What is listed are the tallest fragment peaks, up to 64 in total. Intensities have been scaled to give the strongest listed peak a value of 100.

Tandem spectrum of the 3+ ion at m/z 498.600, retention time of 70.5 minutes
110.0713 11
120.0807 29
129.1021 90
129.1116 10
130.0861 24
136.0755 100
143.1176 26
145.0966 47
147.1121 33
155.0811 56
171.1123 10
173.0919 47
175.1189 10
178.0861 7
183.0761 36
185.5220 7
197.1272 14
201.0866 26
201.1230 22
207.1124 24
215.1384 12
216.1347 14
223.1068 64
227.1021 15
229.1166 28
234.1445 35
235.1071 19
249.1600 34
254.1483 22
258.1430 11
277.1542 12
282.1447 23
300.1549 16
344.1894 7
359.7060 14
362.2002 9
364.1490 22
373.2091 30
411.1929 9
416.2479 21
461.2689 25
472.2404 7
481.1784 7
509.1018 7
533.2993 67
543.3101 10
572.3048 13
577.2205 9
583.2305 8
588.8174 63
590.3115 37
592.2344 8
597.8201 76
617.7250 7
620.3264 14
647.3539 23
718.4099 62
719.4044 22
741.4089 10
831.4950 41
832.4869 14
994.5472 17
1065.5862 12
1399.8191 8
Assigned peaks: 136.0755: Y immonium | 129.1021: y1-H2O | 597.8201: y10 2+ | 533.2993: y9 2+ | 588.8174: y10-H2O 2+ | 718.4099: y6 | 173.0919: a2 | 831.4950: y7 | 590.3115: y5 | 183.0761: b2-H2O | 234.1445: y2 | 249.1600: int YI-CO | 147.1121: y1 | 229.1166: int VE | 201.0866: b2 | 143.1176: int AV-CO | 461.2689: y4 | 207.1124: int AY-CO | 130.0861: y1-NH3 | 647.3539: y11 2+ | 282.1447: b3-H2O | 201.1230: int VE-CO | 364.1490: int EAY | 416.2479: y7 2+ | 235.1071: int AY | 994.5472: y8 | 300.1549: b3 | 359.7060: y6 2+ | 216.1347: y2-H2O | 572.3048: y5-H2O | 277.1542: int YI | 1065.5862: y9 | 258.1430: int KE | 171.1123: int AV | 362.2002: y3 | 411.1929: b4-H2O | 344.1894: y3-H2O
Likeliest peptide: EAVEAYIKEVQSK
Confidence: very high, 99%
Formula: C66H108N16O23; Theoretical neutral mass: 1492.7773 Da; Matched intensity: 71%; Bond coverage: 11 of 12; Precursor neutral mass: 1492.778 Da

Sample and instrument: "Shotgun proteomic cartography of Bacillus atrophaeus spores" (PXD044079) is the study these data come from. The sample was prepared from Bacillus atrophaeus ATCC 9372. Proteolytic enzyme: trypsin. Data were collected on Q Exactive HF.